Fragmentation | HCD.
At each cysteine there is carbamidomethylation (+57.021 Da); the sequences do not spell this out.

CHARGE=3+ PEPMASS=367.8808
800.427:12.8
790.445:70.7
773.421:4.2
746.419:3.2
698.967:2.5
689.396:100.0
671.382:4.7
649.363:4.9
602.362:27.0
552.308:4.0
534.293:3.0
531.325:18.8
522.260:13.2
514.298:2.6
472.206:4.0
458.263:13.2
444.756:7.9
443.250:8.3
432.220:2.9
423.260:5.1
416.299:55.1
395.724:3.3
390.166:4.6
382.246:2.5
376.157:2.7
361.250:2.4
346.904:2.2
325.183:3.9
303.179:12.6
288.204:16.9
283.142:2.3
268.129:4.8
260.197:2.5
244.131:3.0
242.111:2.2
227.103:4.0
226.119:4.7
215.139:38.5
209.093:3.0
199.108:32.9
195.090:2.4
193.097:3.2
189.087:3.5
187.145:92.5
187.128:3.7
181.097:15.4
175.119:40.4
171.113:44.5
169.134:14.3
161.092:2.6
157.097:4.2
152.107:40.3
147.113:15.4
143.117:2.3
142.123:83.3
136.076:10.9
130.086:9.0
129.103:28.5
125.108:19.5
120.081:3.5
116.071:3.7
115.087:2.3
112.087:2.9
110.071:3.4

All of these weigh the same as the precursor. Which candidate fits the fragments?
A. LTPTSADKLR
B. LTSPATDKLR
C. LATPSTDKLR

Answer: A
The matched b and y ions number 9 for A, 5 for B and 4 for C.

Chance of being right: 99%
Peak annotations: 112.087 is imm(R-17), 161.092 is int(TS-28), 171.113 is int(TP-28), 175.119 is y1, 181.097 is int(TP-18), 187.145 is a2, 189.087 is int(TS), 199.108 is int(TP), 215.139 is b2, 244.131 is int(DK), 288.204 is y2, 395.724 is y7^2, 416.299 is y3, 472.206 is int(PTSAD), 514.298 is y4-17, 531.325 is y4, 602.362 is y5, 671.382 is y6-18, 689.396 is y6, 773.421 is y7-17, 790.445 is y7